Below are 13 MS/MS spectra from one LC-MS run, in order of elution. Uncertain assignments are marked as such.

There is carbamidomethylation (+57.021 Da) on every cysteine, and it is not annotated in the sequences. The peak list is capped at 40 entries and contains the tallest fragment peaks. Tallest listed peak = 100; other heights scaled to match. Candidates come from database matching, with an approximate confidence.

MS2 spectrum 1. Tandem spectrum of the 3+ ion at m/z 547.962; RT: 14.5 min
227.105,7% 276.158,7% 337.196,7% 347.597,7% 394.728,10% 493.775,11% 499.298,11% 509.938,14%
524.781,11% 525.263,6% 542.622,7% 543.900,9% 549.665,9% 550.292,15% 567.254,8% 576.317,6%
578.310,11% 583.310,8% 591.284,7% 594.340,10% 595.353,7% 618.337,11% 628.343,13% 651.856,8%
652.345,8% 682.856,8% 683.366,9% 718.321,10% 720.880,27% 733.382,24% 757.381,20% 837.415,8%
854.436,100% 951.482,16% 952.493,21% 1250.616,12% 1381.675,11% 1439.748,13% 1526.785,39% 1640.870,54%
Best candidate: IKHNTPPPEENPLR [fairly high, 90%]
Annotated peaks:
854.436 y7
757.381 y6
951.482 y8
628.343 y5
524.781 y9^2
499.298 y4
394.728 b7^2
594.340 b5
837.415 y7-NH3
337.196 b6-H2O^2
576.317 b5-H2O

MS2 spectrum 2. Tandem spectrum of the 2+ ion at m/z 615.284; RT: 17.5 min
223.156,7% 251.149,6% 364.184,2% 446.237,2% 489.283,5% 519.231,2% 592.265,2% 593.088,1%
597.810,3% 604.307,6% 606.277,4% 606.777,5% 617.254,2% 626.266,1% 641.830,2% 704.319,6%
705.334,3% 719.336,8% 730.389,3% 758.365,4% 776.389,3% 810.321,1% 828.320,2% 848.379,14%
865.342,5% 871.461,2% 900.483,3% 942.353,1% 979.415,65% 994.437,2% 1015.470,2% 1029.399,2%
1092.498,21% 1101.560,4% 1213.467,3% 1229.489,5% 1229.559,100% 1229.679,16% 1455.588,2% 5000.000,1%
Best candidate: HIMEDDSNLR [high, 99%]
Annotated peaks:
1229.559 precursor
979.415 y8
1092.498 y9
848.379 y7
719.336 y6
223.156 a2
604.307 y5
251.149 b2
489.283 y4
606.777 precursor-NH3^2
606.277 precursor-H2O^2
364.184 b3-H2O
828.320 b7
519.231 b9-H2O^2
626.266 b5
810.321 b7-H2O
942.353 b8

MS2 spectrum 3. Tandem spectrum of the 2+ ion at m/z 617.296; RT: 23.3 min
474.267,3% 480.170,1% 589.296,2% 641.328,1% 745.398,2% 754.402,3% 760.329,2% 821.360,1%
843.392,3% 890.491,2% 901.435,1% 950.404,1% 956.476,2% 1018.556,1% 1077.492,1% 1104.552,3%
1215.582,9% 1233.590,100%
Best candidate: (pyro)-QACHLLDEHK [fairly high, 90%]
Annotated peaks:
754.402 y6
821.360 b7
950.404 b8
480.170 b4
641.328 y5

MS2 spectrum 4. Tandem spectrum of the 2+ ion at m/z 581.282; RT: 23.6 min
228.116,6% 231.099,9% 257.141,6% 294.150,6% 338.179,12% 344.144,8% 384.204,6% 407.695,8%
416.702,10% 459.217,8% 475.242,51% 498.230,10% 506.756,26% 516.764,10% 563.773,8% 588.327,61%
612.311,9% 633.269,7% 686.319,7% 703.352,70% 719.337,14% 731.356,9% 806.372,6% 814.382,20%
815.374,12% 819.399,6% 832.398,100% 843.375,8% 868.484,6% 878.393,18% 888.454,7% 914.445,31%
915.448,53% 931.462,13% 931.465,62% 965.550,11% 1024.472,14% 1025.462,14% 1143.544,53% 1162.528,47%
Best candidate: ETVEDLHYR [high, 99%]
Annotated peaks:
832.398 y6
703.352 y5
588.327 y4
475.242 y3
914.445 y7-NH3
814.382 y6-H2O
931.462 y7
338.179 y2
815.374 y6-NH3
516.764 y8^2
416.702 y6^2
231.099 b2
344.144 int. VED
407.695 y6-H2O^2
459.217 b4
686.319 y5-NH3
806.372 b7-H2O

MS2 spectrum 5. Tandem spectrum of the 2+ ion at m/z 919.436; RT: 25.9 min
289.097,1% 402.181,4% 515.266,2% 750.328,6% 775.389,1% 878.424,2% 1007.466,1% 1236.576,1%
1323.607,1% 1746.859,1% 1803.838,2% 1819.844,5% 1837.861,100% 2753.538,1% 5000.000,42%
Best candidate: CQLLSTQEKPSCVCK [fairly high, 90%]
Annotated peaks:
1837.861 precursor
750.328 y6
402.181 b3
515.266 b4
878.424 y7
1007.466 y8
289.097 b2
1323.607 y11
775.389 y13^2
1236.576 y10

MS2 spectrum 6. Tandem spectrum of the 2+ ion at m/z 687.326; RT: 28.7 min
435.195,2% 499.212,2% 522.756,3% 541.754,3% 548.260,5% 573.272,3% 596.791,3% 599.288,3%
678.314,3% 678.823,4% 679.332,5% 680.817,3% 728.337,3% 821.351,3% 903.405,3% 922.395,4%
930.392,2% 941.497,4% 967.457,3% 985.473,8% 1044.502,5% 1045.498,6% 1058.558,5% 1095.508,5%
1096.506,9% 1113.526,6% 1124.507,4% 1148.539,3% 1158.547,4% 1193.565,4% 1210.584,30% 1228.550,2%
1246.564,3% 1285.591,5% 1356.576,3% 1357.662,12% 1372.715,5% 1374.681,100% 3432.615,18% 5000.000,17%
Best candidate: YPQGSIEEWHK [high, 99%]
Annotated peaks:
1210.584 y10
1096.506 y9-NH3
985.473 y8
1113.526 y9
1095.508 y9-H2O
548.260 y9-H2O^2
678.823 precursor-NH3^2
1193.565 y10-NH3
967.457 y8-H2O
599.288 y4
728.337 y5
678.314 precursor-H2O^2
596.791 y10-H2O^2

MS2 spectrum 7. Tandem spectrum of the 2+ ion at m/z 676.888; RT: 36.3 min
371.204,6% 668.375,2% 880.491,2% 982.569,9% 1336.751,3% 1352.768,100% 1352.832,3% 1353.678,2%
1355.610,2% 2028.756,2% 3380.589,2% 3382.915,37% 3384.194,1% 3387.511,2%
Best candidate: RVDPAIVEIGQR [low, 60%]
Annotated peaks:
1352.768 precursor
982.569 y9
371.204 b3
880.491 b8
668.375 precursor-NH3^2

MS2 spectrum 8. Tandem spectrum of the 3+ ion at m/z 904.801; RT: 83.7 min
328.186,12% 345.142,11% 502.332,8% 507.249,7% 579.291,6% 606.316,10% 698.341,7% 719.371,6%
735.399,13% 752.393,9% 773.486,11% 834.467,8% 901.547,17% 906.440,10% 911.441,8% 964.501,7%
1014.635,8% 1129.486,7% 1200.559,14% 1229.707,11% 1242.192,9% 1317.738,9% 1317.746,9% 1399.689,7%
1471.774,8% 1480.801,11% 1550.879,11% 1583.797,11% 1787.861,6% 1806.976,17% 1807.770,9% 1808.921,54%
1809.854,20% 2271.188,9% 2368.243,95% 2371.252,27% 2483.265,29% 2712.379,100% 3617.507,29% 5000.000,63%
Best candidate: TQDPPIEHELFVTLEEVSNGTTKK [low, 60%]
Annotated peaks:
2712.379 precursor
2368.243 y21
2483.265 y22
735.399 y7
345.142 b3
2271.188 y20
834.467 y8
719.371 int. PIEHEL

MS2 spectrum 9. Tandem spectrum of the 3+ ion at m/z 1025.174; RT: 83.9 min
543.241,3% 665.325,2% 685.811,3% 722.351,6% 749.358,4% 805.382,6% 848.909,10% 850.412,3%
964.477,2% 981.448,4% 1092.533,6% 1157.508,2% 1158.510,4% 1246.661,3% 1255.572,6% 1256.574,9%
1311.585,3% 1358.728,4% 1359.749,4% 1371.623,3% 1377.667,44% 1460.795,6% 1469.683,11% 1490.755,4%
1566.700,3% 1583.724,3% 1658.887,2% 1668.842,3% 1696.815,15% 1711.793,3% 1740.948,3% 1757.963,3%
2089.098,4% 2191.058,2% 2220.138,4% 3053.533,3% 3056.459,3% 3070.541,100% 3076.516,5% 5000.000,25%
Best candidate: WIGPNGSDCGIVNVNIPTSGAEIGGAFGGEK [fairly high, 90%]
Annotated peaks:
1377.667 y15
1696.815 b16
1469.683 b14
1256.574 b12
722.351 y8
1092.533 y12
1490.755 y16
1583.724 b15
1566.700 b15-NH3
543.241 int. PTSGAE
964.477 y10
665.325 y7
1157.508 b11

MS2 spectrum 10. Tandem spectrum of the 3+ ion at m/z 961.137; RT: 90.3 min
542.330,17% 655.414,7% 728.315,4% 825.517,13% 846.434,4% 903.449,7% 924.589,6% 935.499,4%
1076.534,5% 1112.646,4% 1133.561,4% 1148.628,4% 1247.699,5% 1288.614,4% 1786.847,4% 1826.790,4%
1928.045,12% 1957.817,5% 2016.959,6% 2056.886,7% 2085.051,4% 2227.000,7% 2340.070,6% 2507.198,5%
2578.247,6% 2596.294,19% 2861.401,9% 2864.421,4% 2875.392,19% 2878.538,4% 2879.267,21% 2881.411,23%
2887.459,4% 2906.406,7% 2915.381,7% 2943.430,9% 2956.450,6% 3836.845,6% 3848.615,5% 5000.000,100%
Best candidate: GLYHGVDNFANEASFM(ox)GMVGLLPGLAGK [low, 60%]
Annotated peaks:
2881.411 precursor
542.330 y6
825.517 y9
2227.000 b21
655.414 y7
2056.886 b19
924.589 y10
2340.070 b22
1957.817 b18
1112.646 y12
1826.790 b17

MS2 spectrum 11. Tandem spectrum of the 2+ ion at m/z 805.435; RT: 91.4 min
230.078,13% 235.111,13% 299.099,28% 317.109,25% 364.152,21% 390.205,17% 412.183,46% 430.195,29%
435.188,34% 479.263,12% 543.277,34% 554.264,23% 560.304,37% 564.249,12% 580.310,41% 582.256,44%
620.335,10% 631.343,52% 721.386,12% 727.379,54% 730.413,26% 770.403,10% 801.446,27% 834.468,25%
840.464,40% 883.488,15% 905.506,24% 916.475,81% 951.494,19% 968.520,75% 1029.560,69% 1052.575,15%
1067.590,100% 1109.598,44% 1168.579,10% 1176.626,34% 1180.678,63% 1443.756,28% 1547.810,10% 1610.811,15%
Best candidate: NDSIIVQLFTGQFK [fairly high, 95%]
Annotated peaks:
1067.590 y9
968.520 y8
1180.678 y10
727.379 y6
412.183 b4-H2O
580.310 y5
840.464 y7
543.277 b5
430.195 b4
299.099 b3-H2O
317.109 b3
951.494 y8-NH3
883.488 b8
230.078 b2
479.263 y4
770.403 b7
Looks chimeric with: SFEAFIDAVADLNAK, charge 2, m/z 805.91; its peaks: b3 364.152, b4 435.188, y5 560.304, b5 582.256, y6 631.343, y7 730.413, y8 801.446, y9 916.475, y10 1029.560, y11 1176.626

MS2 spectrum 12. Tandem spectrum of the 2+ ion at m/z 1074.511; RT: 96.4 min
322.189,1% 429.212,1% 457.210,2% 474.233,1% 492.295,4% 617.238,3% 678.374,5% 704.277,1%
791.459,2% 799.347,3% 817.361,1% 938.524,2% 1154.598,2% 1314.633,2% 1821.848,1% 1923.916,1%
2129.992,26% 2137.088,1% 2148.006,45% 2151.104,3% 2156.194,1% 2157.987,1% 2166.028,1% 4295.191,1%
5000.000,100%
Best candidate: QPTFCSICSEFIWGIFR [fairly high, 90%]
Annotated peaks:
2148.006 precursor
678.374 y5
492.295 y4
617.238 b5-NH3
1314.633 y10
791.459 y6
457.210 b4-NH3
1154.598 y9
938.524 y7
1821.848 y14
817.361 b7-NH3
474.233 b4
704.277 b6-NH3
322.189 y2

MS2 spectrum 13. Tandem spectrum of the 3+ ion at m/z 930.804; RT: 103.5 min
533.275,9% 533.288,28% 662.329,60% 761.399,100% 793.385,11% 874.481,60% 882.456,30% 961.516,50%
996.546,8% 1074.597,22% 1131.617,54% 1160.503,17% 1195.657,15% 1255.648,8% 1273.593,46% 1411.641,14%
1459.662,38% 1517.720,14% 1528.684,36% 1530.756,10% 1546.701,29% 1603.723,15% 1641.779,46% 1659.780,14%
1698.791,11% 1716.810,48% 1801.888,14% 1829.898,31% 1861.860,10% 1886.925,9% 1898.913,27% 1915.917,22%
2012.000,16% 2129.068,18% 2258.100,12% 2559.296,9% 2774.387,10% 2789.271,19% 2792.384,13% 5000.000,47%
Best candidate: LEGAHYGVMSDIWSLGLSLVEMAVGR [fairly high, 90%]
Annotated peaks:
761.399 y7
874.481 y8
662.329 y6
1131.617 y11
961.516 y9
1716.810 b16
1273.593 b12
1641.779 b15-H2O
1459.662 b13
1528.684 b14-H2O
1829.898 b17
1546.701 b14
533.288 y5
1898.913 b18-H2O
1074.597 y10
2129.068 b20
1160.503 b11
2012.000 b19-H2O
1659.780 b15
1801.888 a17
2258.100 b21
1698.791 b16-H2O
2559.296 b24

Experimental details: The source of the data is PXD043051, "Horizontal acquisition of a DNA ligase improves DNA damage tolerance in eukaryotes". Derived from Adineta vaga. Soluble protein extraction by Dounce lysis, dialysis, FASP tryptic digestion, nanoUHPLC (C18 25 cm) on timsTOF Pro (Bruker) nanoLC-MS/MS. Experimental condition: material: whole animal soluble protein extract. Proteolysis: trypsin. Data acquired on timsTOF Pro.